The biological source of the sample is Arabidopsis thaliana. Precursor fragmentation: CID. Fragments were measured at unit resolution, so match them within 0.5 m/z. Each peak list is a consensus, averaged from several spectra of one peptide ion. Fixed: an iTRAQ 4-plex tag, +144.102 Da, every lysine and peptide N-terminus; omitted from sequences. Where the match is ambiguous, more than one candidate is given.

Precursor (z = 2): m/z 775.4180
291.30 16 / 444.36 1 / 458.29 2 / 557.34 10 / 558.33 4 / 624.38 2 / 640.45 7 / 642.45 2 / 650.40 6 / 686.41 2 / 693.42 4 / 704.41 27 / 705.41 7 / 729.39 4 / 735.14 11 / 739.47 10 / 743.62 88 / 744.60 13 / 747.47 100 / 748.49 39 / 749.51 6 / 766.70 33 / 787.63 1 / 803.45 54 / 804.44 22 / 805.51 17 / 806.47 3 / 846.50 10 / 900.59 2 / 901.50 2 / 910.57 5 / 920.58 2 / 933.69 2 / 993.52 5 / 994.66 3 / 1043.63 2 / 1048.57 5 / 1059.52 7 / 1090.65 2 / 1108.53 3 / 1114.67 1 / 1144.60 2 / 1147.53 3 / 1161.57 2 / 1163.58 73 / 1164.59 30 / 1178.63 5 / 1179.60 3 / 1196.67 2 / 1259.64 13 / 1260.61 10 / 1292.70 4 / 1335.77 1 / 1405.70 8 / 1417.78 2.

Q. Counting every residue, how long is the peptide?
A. Residue count: 11.

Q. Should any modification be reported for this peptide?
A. Yes, record oxidation on M5.

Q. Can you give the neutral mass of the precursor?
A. That works out to 1548.821 Da: (m/z − 1.00728) × 2.

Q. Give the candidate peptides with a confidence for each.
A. NIANM(ox)VPPFDK (prob. 99%)

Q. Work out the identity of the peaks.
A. 291.30 is y1, 557.34 is b4, 558.33 is b4 iso1, 650.40 is y4, 686.41 is b5-H2O, 704.41 is b5, 705.41 is b5 iso1, 729.39 is y5-H2O, 747.47 is y5, 748.49 is y5 iso1, 766.70 is p-H2O++, 803.45 is b6, 804.44 is b6 iso1, 846.50 is y6, 900.59 is b7, 901.50 is b7 iso1, 993.52 is y7, 994.66 is y7 iso1, 1144.60 is b9, 1178.63 is y9, 1179.60 is y9 iso1, 1259.64 is b10, 1260.61 is b10 iso1

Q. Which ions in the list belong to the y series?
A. y1, y4, y5, y6, y7 and y9.